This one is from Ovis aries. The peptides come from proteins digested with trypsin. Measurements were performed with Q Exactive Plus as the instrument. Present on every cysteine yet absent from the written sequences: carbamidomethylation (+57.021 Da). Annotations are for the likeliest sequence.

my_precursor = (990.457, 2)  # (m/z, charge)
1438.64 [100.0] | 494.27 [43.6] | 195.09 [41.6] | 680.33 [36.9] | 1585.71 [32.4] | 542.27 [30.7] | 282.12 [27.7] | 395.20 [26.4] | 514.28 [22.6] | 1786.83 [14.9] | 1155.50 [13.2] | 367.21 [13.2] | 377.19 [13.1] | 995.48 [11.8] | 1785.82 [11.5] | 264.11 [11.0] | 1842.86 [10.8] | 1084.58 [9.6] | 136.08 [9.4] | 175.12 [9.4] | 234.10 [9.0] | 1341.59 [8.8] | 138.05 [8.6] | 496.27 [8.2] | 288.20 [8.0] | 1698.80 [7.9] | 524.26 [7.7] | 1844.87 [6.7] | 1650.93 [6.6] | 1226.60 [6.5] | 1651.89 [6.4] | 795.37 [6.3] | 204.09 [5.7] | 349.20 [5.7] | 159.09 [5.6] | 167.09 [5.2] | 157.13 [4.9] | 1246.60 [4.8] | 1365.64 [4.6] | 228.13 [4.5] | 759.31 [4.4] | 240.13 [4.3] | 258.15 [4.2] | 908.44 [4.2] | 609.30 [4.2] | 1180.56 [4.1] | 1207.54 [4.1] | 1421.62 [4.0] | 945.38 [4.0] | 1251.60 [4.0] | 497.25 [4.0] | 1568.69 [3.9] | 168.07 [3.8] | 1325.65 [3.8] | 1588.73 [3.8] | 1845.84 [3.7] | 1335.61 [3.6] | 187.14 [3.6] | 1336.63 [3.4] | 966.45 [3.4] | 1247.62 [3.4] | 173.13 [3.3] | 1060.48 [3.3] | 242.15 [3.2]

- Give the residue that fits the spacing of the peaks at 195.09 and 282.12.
  The gap comes to 87.03. The residue that fits is serine (S), residue mass 87.03.

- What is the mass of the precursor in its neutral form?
  It is 1978.899 Da, since (m/z − 1.00728) × 2 gives that value.

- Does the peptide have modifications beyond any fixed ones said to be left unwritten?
  Nope.

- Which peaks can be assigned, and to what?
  {"y1": 175.12, "y4": 494.27, "y5": 609.30, "y6": 680.33, "y7": 795.37, "y8": 908.44, "y9": 995.48, "y10": 1155.50, "y11": 1341.59, "y12": 1438.64, "y13": 1585.71, "y14": 1698.80, "y15": 1785.82, "y16": 1842.86, "b2": 195.09, "b3": 282.12, "b4": 395.20, "b5": 542.27, "y12-17": 1421.62, "y13-17": 1568.69, "b3-18": 264.11, "b4-18": 377.19, "b5-18": 524.26, "a2": 167.09, "a4": 367.21, "a5": 514.28, "GSI-18 internal": 240.13, "GSI internal": 258.15, "PWCSLD internal": 759.31, "Imm-Y": 136.08, "Imm-W": 159.09, "y15 13C": 1786.83}

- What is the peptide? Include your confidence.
  HGSIFPWCSLDADYVGR
Confidence: 0.99